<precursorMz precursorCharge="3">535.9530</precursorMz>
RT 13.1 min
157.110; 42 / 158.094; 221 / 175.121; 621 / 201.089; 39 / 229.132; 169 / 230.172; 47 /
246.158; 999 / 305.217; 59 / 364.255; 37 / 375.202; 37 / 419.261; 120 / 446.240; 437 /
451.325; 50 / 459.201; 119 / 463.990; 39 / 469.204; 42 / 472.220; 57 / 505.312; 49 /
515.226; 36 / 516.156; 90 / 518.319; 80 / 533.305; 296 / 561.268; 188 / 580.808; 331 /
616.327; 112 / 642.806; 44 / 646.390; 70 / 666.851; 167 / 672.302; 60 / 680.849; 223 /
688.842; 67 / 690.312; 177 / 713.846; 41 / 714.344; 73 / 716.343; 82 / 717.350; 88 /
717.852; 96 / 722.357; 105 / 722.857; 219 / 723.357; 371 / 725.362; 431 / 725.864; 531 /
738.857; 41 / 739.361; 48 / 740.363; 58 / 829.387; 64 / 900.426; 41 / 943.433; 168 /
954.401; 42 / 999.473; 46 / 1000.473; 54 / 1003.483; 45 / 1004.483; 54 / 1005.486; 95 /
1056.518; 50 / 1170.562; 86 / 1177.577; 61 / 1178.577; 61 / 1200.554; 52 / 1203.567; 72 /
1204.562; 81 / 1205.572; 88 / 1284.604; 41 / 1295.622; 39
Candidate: [TMTpro]-NNLNREDAEAR - very strong
Formula: C58[13C]7H109N21[15N]2O24
Calculated monoisotopic mass: 1604.8191 Da
Share of listed intensity explained: 55%
Bond coverage: 9 of 10
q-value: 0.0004
Order not fixed by the main ion series: N4-R5
Fragment annotation:
mz,ion
157.110,y(1)-H2O
158.094,y(1)-NH3
175.121,y(1)
201.089,int. AE
229.132,y(2)-NH3
246.158,y(2)
305.217,whole tag
375.202,y(3)
419.261,b(1)
446.240,y(4)
472.220,y(8)-NH3++
505.312,a(2)
515.226,int. NRED
533.305,b(2)
561.268,y(5)
580.808,b(7)++
616.327,b(8)++
646.390,b(3)
672.302,y(6)-H2O
680.849,b(9)++
690.312,y(6)
829.387,y(7)-NH3
943.433,y(8)-NH3
1056.518,y(9)-NH3
1170.562,y(10)-NH3

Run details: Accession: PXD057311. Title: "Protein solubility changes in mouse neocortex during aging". The sample originates from Mus musculus. Conditions of this sample: run type: fraction series; material: neocortex; fraction: basic pH fraction 30. The protein sample was treated with trypsin for digestion. MS instrument: Orbitrap Exploris 480 | fragmentation: HCD.